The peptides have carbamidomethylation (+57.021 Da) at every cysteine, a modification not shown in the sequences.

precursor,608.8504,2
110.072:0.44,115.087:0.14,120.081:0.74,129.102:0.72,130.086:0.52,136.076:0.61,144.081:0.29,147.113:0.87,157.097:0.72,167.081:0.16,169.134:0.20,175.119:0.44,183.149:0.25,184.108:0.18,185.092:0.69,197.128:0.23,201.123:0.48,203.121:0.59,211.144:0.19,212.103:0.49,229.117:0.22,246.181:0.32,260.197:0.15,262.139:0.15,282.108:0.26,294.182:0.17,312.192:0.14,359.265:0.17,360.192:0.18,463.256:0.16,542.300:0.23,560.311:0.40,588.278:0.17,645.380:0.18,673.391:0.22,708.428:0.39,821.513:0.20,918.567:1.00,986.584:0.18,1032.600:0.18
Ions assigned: 120.08 is imm(F), 129.10 is y1-18, 130.09 is y1-17, 147.11 is y1, 157.10 is a2, 167.08 is b2-18, 183.15 is int(PL-28), 184.11 is int(PN-28), 185.09 is b2, 211.14 is int(PL), 212.10 is int(PN), 246.18 is y2, 282.11 is b3-17, 294.18 is int(PLT-18), 312.19 is int(PLT), 359.27 is y3, 463.26 is int(LTTF), 560.31 is int(PLTTF), 673.39 is int(PLTTFI), 708.43 is y6, 821.51 is y7, 918.57 is y8, 1032.60 is y9
Call: SPNPLTTFIVK
Conf.: secure
Modifications: none; Formula: C57H93N13O16; Calculated mass: 1215.6863 Da; Precursor error: -0.1 ppm; Matched intensity: 65%; Cleavages seen: 7 of 10; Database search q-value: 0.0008; Order taken from the database: S1-P2, T6-F8

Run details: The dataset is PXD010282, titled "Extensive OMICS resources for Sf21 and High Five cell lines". Organisms in this study: Spodoptera frugiperda and Trichoplusia ni. The sample: strain: Sf21; material: cells; extract: tryptic peptides, high pH reversed-phase prefractionated; method: MaxQuant Andromeda peak list, HCD FTMS. Digested with trypsin. The software merged each recognised isotope cluster into one peak at charge 1.